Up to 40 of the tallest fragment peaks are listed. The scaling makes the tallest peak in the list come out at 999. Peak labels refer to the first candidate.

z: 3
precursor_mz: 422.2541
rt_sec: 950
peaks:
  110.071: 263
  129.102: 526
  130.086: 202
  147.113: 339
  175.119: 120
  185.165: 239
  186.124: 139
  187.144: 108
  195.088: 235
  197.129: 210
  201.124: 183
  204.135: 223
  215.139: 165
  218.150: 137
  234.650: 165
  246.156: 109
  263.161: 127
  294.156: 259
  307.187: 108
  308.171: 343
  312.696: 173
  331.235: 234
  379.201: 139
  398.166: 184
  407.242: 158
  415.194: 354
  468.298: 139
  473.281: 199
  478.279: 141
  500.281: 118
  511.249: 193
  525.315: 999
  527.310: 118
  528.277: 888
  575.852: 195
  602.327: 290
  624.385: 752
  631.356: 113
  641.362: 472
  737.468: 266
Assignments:
147.11 y1
218.15 y2
331.24 y3
468.30 y4
234.65 y4²⁺
525.32 y5
263.16 y5²⁺
624.39 y6
312.70 y6²⁺
737.47 y7
575.85 y11²⁺
415.19 b4
528.28 b5
641.36 b6
129.10 y1-H2O
130.09 y1-NH3
201.12 y2-NH3
398.17 b4-NH3
511.25 b5-NH3
500.28 a5
186.12 internal GK
195.09 internal GH
294.16 internal VGH
308.17 internal GHI
407.24 internal LVGH
110.07 H immonium
Suggested sequence: NGKDILVGHIAK (90%)
Monoisotopic mass: 1263.7299 Da
Error: +8.3 ppm
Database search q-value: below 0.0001
Taxon: Cellulophaga lytica

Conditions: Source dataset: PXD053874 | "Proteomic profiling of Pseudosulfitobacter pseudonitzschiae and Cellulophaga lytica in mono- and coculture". The study's record names Cellulophaga lytica and Pseudosulfitobacter pseudonitzschiae. The sample: material: cells from agar colonies; medium: RMAR agar (1.2% agar). Digestion protease: trypsin. Instrument: Orbitrap Exploris 480, HCD.